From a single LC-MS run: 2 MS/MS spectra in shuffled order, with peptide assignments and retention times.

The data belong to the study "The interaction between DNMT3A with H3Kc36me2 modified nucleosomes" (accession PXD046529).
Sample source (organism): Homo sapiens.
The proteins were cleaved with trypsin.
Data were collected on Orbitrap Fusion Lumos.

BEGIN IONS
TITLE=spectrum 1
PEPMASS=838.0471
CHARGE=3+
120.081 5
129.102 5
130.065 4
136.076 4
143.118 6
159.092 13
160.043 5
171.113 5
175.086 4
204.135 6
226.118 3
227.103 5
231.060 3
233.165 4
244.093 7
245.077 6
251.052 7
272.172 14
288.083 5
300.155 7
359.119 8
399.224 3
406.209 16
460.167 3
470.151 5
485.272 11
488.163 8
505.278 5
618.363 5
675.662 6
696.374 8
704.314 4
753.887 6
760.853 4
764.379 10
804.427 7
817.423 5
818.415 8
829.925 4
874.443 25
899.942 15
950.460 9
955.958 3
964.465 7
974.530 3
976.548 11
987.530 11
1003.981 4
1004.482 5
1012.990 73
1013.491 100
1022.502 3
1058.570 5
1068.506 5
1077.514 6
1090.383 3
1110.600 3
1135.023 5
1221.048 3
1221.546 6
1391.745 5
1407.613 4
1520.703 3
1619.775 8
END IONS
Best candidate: AGDDEPEYEDGRGFGIGELVW[Oxidation]GK (confidence 90%)
Identified fragments: {"Imm-F": 120.081, "y1-H2O": 129.102, "Imm-Y": 136.076, "internal-GI-CO": 143.118, "Imm-W": 159.092, "internal-GI": 171.113, "y2": 204.135, "internal-EP": 227.103, "internal-DD": 231.060, "b3": 244.093, "internal-DE": 245.077, "internal-GDD": 288.083, "internal-IGE": 300.155, "b4": 359.119, "internal-GELV": 399.224, "y3": 406.209, "a5": 460.167, "b5-H2O": 470.151, "b5": 488.163, "y4": 505.278, "y5": 618.363, "y13++": 696.374, "y14++": 753.887, "y7": 804.427, "y15++": 818.415, "y16++": 899.942, "y17-NH3++": 955.958, "y17++": 964.465, "y9": 974.530, "y18-H2O++": 1003.981, "y18-NH3++": 1004.482, "y18++": 1012.990, "y18++ isotope": 1013.491, "y19-H2O++": 1068.506, "y19++": 1077.514, "y20++": 1135.023, "y22++": 1221.048, "y22++ isotope": 1221.546, "y13": 1391.745}
Elution time: 97.9 minutes

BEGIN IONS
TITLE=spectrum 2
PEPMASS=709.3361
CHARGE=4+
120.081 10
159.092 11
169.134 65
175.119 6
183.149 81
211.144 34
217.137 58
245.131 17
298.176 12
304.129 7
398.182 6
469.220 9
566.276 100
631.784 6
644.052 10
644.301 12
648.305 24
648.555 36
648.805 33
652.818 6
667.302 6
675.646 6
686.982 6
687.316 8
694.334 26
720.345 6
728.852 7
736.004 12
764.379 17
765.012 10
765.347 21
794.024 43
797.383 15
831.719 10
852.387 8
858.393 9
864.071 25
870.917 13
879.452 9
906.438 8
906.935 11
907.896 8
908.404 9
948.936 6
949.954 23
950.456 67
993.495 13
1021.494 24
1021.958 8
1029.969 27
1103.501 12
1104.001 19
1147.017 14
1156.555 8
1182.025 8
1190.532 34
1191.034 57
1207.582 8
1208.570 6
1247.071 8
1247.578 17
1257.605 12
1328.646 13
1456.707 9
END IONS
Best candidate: LMPLSSFC[Carbamidomethyl]SAFHQATYNK[Carbamidomethyl]QPMYR (confidence 90%)
Identified fragments: {"Imm-F": 120.081, "y1": 175.119, "internal-PL-CO": 183.149, "internal-PL": 211.144, "a2": 217.137, "b2": 245.131, "internal-PLS": 298.176, "y3": 469.220, "y4": 566.276, "y21++++": 648.305, "y21++++ isotope": 648.555, "y21++++ 2nd isotope": 648.805, "y16+++": 686.982, "y16+++ isotope": 687.316, "y5": 694.334, "y11-NH3++": 720.345, "y11++": 728.852, "y17+++": 736.004, "y18+++": 765.012, "y18+++ isotope": 765.347, "y19+++": 794.024, "y12++": 797.383, "y20+++": 831.719, "y21+++": 864.071, "y13++": 870.917, "y6": 879.452, "y14++": 906.438, "y14++ isotope": 906.935, "y15++": 949.954, "y7": 993.495, "y16++": 1029.969, "y17++": 1103.501, "y17++ isotope": 1104.001, "y18++": 1147.017, "y8": 1156.555, "y19-NH3++": 1182.025, "y19++": 1190.532, "y19++ isotope": 1191.034, "y20++": 1247.071, "y20++ isotope": 1247.578, "y9": 1257.605, "y10": 1328.646, "y11": 1456.707}
Elution time: 84.5 minutes